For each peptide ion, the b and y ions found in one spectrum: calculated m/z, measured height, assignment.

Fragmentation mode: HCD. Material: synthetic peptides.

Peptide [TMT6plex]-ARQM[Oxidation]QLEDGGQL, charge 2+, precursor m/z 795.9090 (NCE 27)
1331.66/3 = b10
1274.64/1 = b9
1217.61/2 = b8
1102.59/3 = b7
973.55/2 = b6
860.46/2 = b5
732.40/2 = b4
731.36/4 = y7
730.36/60 = b11^2
666.33/7 = b10^2
637.82/4 = b9^2
618.27/3 = y6
609.31/100 = b8^2
585.37/1 = b3
551.80/11 = b7^2
489.23/2 = y5
487.28/3 = b6^2
457.31/2 = b2
374.20/2 = y4
301.21/2 = b1
260.16/3 = y2

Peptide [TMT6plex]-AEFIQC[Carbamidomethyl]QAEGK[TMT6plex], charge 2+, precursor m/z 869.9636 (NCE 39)
1309.68/2 = y9
1306.63/2 = b9
1177.59/3 = b8
1162.61/4 = y8
1106.55/6 = b7
1049.52/9 = y7
978.49/6 = b6
921.47/13 = y6
818.46/18 = b5
761.44/9 = y5
690.40/33 = b4
633.38/22 = y4
577.32/76 = b3
562.34/22 = y3
433.30/58 = y2
430.25/100 = b2
376.28/20 = y1
301.21/40 = b1

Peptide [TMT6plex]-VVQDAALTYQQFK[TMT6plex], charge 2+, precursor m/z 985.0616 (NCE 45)
1027.60/2 = b8
942.52/2 = y5
926.55/6 = b7
813.47/27 = b6
779.46/3 = y4
742.43/36 = b5
671.39/84 = b4
651.40/6 = y3
556.37/16 = b3
523.34/17 = y2
428.31/39 = b2
376.28/27 = y1
329.24/100 = b1

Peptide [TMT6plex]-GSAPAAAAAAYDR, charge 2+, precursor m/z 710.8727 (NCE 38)
1246.63/4 = b12
1134.55/3 = y12
1047.52/4 = y11
976.48/17 = y10
968.54/5 = b10
897.50/5 = b9
879.43/2 = y9
826.46/7 = b8
808.39/3 = y8
755.42/8 = b7
737.36/3 = y7
684.39/11 = b6
666.32/3 = y6
613.35/9 = b5
595.28/3 = y5
542.31/2 = b4
524.26/3 = y11^2
445.26/34 = b3
374.22/35 = b2
290.15/6 = y2
287.19/15 = b1
175.12/100 = y1

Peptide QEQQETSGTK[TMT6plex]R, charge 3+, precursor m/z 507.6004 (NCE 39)
777.48/14 = y5
696.87/24 = y10^2
673.84/18 = b10^2
632.35/37 = y9^2
568.32/55 = y8^2
504.29/89 = y7^2
439.77/100 = y6^2
389.24/76 = y5^2
345.73/25 = y4^2
258.11/25 = b2
175.12/63 = y1

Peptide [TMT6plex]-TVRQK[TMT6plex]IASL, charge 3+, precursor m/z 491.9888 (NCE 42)
888.57/12 = y6
760.51/15 = y5
714.45/50 = b4
628.42/9 = b7^2
586.39/44 = b3
572.37/21 = y8^2
536.36/29 = b5^2
522.84/9 = y7^2
444.79/6 = y6^2
430.29/71 = b2
357.73/9 = b4^2
331.22/100 = b1
293.70/56 = b3^2
290.17/6 = y3
219.13/74 = y2
132.10/53 = y1

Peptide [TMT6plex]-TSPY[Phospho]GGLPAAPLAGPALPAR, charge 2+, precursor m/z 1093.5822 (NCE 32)
1855.95/5 = y19
1843.96/3 = b17
1768.91/27 = y18
1562.78/2 = b14
1505.76/3 = b13
1434.72/2 = b12
1428.83/6 = y16
1371.81/5 = y15
1314.79/6 = y14
1224.59/21 = b10
1201.71/61 = y13
1153.55/11 = b9
1104.65/4 = y12
1033.62/14 = y11
985.46/34 = b7
962.58/39 = y10
928.48/1 = y19^2
884.96/5 = y18^2
872.38/9 = b6
865.53/2 = y9
815.35/3 = b5
758.33/3 = b4
752.44/9 = y8
681.40/18 = y7
624.38/9 = y6
515.30/1 = b3
456.29/6 = y4
418.25/100 = b2
343.21/25 = y3
331.22/37 = b1
175.12/9 = y1

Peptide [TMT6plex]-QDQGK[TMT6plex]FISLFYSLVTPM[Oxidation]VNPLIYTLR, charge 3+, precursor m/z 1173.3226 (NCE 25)
1732.97/2 = y15
1645.93/2 = y14
1532.85/10 = y13
1523.36/2 = y24^2
1433.78/27 = y12
1427.28/1 = b21^2
1332.73/47 = y11
1322.22/5 = b19^2
1265.20/5 = b18^2
1235.68/1 = y10
1093.62/100 = b15^2
1088.65/2 = y9
1043.09/83 = b14^2
993.56/34 = b13^2
989.58/4 = y8
937.02/17 = b12^2
893.50/16 = b11^2
875.53/5 = y7
811.97/11 = b10^2
738.43/6 = b9^2
717.39/8 = y12^2
681.89/2 = b8^2
666.87/14 = y11^2
665.40/1 = y5
638.38/4 = b7^2
581.83/1 = b6^2
552.31/6 = y4
473.26/3 = b2
389.25/2 = y3
175.12/1 = y1

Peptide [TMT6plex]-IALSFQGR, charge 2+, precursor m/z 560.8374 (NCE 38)
946.56/15 = b7
889.53/13 = b6
778.42/77 = y7
761.48/22 = b5
707.38/23 = y6
614.41/91 = b4
594.30/27 = y5
527.38/60 = b3
507.27/12 = y4
414.29/78 = b2
360.20/13 = y3
343.25/100 = b1
232.14/23 = y2
175.12/87 = y1

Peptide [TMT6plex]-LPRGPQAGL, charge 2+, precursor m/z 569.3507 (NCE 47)
795.45/21 = y8
750.48/3 = b5
698.39/1 = y7
596.41/1 = b3
542.29/5 = y6
503.80/1 = b8^2
485.27/7 = y5
475.29/1 = b7^2
439.77/6 = b6^2
388.22/1 = y4
375.74/9 = b5^2
343.25/100 = b1
327.22/3 = b4^2
260.16/2 = y3
189.12/27 = y2
132.10/22 = y1

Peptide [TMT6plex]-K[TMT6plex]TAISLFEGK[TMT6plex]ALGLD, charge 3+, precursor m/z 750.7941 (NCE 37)
1378.78/8 = y11
1348.82/3 = b8
1291.75/4 = y10
1219.78/3 = b7
1178.66/16 = y9
1072.71/7 = b6
1031.59/16 = y8
1002.63/4 = b13^2
974.12/2 = b12^2
959.63/11 = b5
917.57/8 = b11^2
902.55/24 = y7
882.06/10 = b10^2
872.60/7 = b4
845.53/5 = y6
759.51/10 = b3
703.43/5 = b9^2
688.48/4 = b2
674.92/24 = b8^2
610.39/28 = b7^2
587.43/5 = b1
536.86/58 = b6^2
480.32/100 = b5^2
436.80/49 = b4^2
380.26/57 = b3^2
344.74/10 = b2^2
294.22/7 = b1^2
247.13/6 = y2
134.04/1 = y1